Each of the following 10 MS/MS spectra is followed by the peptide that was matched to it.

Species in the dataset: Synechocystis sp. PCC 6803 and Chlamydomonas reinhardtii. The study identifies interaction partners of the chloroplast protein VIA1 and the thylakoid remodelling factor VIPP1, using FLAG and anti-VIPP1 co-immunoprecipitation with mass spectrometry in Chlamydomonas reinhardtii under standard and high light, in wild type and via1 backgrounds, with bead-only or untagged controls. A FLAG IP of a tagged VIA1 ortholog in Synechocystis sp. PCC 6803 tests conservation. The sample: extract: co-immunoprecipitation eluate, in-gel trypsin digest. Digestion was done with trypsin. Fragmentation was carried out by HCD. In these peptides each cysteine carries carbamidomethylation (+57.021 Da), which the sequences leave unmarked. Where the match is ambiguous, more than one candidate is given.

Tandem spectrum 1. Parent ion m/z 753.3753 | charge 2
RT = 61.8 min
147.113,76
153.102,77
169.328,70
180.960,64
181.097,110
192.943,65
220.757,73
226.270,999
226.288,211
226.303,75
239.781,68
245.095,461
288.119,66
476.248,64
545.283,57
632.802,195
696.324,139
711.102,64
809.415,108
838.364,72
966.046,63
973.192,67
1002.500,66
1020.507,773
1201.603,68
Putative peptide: GALPM[Oxidation]PNIGYGSNAK (confidence 90%)
Calculated monoisotopic mass: 1504.7344 Da; Precursor mass error: +1.1 ppm; Matched intensity: 34%; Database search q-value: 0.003; Observed mass: 1504.736 Da; Residues the ladder does not order: G1-L3, P4-M5, P6-N7, G9-Y10, G11-A14
Assignments: 147.113 y1 | 476.248 y5 | 696.324 y7 | 809.415 y8 | 1020.507 y10 | 632.802 y12^2+ | 1002.500 y10-18

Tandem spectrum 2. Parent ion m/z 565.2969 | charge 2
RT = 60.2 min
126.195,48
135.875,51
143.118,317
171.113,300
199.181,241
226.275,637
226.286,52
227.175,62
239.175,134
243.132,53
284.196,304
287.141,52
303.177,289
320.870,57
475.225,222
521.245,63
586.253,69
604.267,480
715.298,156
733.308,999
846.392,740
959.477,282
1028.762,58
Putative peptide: GLLLEEGDGAR (confidence 99%)
Calculated monoisotopic mass: 1128.5775 Da; Precursor mass error: +1.5 ppm; Matched intensity: 80%; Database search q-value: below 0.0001; Observed mass: 1128.579 Da; Residues the ladder does not order: G1-L2, G7-D8, G9-R11
Assignments: 303.177 y3 | 475.225 y5 | 604.267 y6 | 733.308 y7 | 846.392 y8 | 959.477 y9 | 171.113 b2 | 284.196 b3 | 586.253 y6-18 | 715.298 y7-18 | 143.118 a2 | 199.181 int. LL-28 | 227.175 int. LL | 243.132 int. LE

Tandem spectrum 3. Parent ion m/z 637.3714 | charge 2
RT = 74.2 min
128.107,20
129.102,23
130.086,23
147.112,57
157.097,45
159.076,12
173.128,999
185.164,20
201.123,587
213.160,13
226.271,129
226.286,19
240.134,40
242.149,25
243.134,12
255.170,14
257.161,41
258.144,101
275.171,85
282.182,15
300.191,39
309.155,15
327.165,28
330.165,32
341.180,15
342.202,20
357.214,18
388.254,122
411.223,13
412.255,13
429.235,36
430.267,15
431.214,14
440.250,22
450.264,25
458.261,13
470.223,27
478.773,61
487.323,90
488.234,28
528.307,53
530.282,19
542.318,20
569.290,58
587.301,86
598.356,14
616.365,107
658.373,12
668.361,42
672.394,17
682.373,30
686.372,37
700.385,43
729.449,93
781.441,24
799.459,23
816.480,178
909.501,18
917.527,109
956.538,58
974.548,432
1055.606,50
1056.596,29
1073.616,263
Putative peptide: SIVGTSLEVIQK (confidence 99%)
Calculated monoisotopic mass: 1272.7289 Da; Precursor mass error: -0.5 ppm; Matched intensity: 84%; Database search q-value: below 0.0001; Observed mass: 1272.728 Da; Residues the ladder does not order: S1-I2
Assignments: 147.112 y1 | 275.171 y2 | 388.254 y3 | 487.323 y4 | 616.365 y5 | 729.449 y6 | 816.480 y7 | 917.527 y8 | 974.548 y9 | 1073.616 y10 | 201.123 b2 | 300.191 b3 | 357.214 b4 | 458.261 b5 | 658.373 b7 | 129.102 y1-18 | 130.086 y1-17 | 257.161 y2-18 | 258.144 y2-17 | 598.356 y5-18 | 799.459 y7-17 | 450.264 y8-18^2+ | 956.538 y9-18 | 478.773 y9-18^2+ | 1055.606 y10-18 | 1056.596 y10-17 | 528.307 y10-18^2+ | 282.182 b3-18 | 440.250 b5-18 | 173.128 a2 | 430.267 a5 | 157.097 int. VG | 159.076 int. GT | 185.164 int. IV-28 | 213.160 int. IV | 242.149 int. IQ | 243.134 int. LE | 330.165 int. SLE | 342.202 int. LEV | 429.235 int. SLEV | 431.214 int. TSLE

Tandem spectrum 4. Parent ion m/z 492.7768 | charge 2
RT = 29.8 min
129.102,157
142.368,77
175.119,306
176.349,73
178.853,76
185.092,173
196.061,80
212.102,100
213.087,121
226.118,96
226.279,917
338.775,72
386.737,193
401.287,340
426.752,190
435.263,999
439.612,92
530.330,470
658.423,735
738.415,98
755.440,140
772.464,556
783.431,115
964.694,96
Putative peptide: DPNKELLR (confidence 99%)
Calculated monoisotopic mass: 983.5400 Da; Precursor mass error: -1.0 ppm; Matched intensity: 69%; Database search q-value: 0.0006; Observed mass: 983.539 Da; Residues the ladder does not order: none
Assignments: 175.119 y1 | 401.287 y3 | 530.330 y4 | 658.423 y5 | 772.464 y6 | 386.737 y6^2+ | 435.263 y7^2+ | 213.087 b2 | 755.440 y6-17 | 426.752 y7-17^2+ | 185.092 a2 | 212.102 int. PN

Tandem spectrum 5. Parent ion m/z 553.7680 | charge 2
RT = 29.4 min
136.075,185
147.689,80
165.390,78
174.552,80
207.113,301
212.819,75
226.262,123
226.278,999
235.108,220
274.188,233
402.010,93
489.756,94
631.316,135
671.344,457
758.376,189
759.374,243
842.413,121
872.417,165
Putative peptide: AYNSPNADVR (confidence 90%)
Calculated monoisotopic mass: 1105.5152 Da; Precursor mass error: +5.6 ppm; Matched intensity: 45%; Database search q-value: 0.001; Observed mass: 1105.521 Da; Residues the ladder does not order: A1-Y2, P5-D8, V9-R10
Assignments: 274.188 y2 | 671.344 y6 | 758.376 y7 | 872.417 y8 | 235.108 b2 | 207.113 a2 | 136.075 immonium Y

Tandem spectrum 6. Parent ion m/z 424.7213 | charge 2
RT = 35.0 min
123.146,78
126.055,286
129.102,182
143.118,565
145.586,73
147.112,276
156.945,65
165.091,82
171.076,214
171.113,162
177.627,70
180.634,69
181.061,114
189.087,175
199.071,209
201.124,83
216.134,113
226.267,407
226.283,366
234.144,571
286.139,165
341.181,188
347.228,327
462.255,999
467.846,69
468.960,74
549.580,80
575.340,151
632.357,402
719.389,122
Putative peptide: ESGIDLSK (confidence 99%)
Calculated monoisotopic mass: 847.4287 Da; Precursor mass error: -0.8 ppm; Matched intensity: 67%; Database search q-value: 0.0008; Observed mass: 847.428 Da; Residues the ladder does not order: none
Assignments: 147.112 y1 | 234.144 y2 | 347.228 y3 | 462.255 y4 | 575.340 y5 | 632.357 y6 | 719.389 y7 | 129.102 y1-18 | 216.134 y2-18 | 199.071 b2-18 | 189.087 a2 | 143.118 int. GI-28 | 171.113 int. GI | 201.124 int. LS | 286.139 int. GID

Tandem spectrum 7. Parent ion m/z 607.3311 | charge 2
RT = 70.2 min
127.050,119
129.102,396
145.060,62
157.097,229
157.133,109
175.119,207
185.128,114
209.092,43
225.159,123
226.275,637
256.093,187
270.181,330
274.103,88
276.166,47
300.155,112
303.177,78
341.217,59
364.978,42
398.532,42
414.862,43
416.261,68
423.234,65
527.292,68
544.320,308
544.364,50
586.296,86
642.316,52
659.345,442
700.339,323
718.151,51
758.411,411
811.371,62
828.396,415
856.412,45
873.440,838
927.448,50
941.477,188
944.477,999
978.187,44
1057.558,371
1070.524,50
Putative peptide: GVLADVDQLQR (confidence 99%)
Calculated monoisotopic mass: 1212.6463 Da; Precursor mass error: +1.2 ppm; Matched intensity: 66%; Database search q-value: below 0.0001; Observed mass: 1212.648 Da; Residues the ladder does not order: G1-V2
Assignments: 175.119 y1 | 303.177 y2 | 416.261 y3 | 544.320 y4 | 659.345 y5 | 758.411 y6 | 873.440 y7 | 944.477 y8 | 1057.558 y9 | 157.097 b2 | 270.181 b3 | 341.217 b4 | 527.292 y4-17 | 642.316 y5-17 | 856.412 y7-17 | 927.448 y8-17 | 129.102 a2 | 157.133 int. LA-28 | 185.128 int. LA | 300.155 int. LAD

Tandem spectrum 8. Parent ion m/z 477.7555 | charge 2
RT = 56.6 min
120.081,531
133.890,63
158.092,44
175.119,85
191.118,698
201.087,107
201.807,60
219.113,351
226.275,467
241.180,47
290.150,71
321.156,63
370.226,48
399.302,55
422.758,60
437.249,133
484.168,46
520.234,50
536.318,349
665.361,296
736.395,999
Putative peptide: AFAEVVYR (confidence 99%)
Calculated monoisotopic mass: 953.4971 Da; Precursor mass error: -0.6 ppm; Matched intensity: 81%; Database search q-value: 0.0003; Observed mass: 953.496 Da; Residues the ladder does not order: A1-F2, V6-Y7
Assignments: 175.119 y1 | 437.249 y3 | 536.318 y4 | 665.361 y5 | 736.395 y6 | 219.113 b2 | 290.150 b3 | 158.092 y1-17 | 321.156 y2-17 | 191.118 a2 | 201.087 int. AE | 120.081 immonium F

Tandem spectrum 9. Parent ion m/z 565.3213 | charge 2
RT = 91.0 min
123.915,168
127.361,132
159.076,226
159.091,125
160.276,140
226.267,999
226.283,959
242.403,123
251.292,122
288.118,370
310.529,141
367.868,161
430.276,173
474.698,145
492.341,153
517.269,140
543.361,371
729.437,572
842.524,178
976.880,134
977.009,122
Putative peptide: SAELWLAAIR (confidence 99%)
Calculated monoisotopic mass: 1128.6291 Da; Precursor mass error: -1.0 ppm; Matched intensity: 36%; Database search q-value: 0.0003; Observed mass: 1128.628 Da; Residues the ladder does not order: S1-A2, A7-R10
Assignments: 430.276 y4 | 543.361 y5 | 729.437 y6 | 842.524 y7 | 159.076 b2 | 288.118 b3 | 159.091 immonium W

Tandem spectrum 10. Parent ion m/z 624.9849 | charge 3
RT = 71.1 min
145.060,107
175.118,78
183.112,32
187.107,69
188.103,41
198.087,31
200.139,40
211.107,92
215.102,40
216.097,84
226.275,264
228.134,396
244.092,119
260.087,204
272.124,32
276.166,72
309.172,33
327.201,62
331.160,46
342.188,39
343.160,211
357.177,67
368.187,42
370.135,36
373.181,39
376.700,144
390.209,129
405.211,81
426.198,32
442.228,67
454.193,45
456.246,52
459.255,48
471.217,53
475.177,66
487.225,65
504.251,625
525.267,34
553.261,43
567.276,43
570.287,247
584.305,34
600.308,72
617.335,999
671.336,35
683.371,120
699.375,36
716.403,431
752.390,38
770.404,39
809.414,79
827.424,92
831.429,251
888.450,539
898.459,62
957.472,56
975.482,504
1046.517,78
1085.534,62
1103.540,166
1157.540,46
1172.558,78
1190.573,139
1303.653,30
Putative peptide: VQVDQLSGASGDVLNNTR (confidence 99%)
Calculated monoisotopic mass: 1871.9337 Da; Precursor mass error: -0.5 ppm; Matched intensity: 87%; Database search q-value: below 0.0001; Observed mass: 1871.933 Da; Residues the ladder does not order: V1-Q2
Assignments: 175.118 y1 | 276.166 y2 | 390.209 y3 | 504.251 y4 | 617.335 y5 | 309.172 y5^2+ | 716.403 y6 | 831.429 y7 | 888.450 y8 | 975.482 y9 | 1046.517 y10 | 1103.540 y11 | 1190.573 y12 | 1303.653 y13 | 228.134 b2 | 327.201 b3 | 442.228 b4 | 570.287 b5 | 683.371 b6 | 770.404 b7 | 827.424 b8 | 898.459 b9 | 1157.540 b12 | 373.181 y3-17 | 487.225 y4-17 | 600.308 y5-17 | 699.375 y6-17 | 957.472 y9-18 | 1085.534 y11-18 | 1172.558 y12-18 | 211.107 b2-17 | 553.261 b5-17 | 752.390 b7-18 | 809.414 b8-18 | 200.139 a2 | 145.060 int. SG | 187.107 int. VD-28 | 188.103 int. NT-28 | 198.087 int. NT-18 | 215.102 int. VD | 216.097 int. NT | 244.092 int. DQ | 260.087 int. SGD | 272.124 int. GDV | 343.160 int. QVD | 357.177 int. DQL | 456.246 int. VDQL | 471.217 int. QVDQ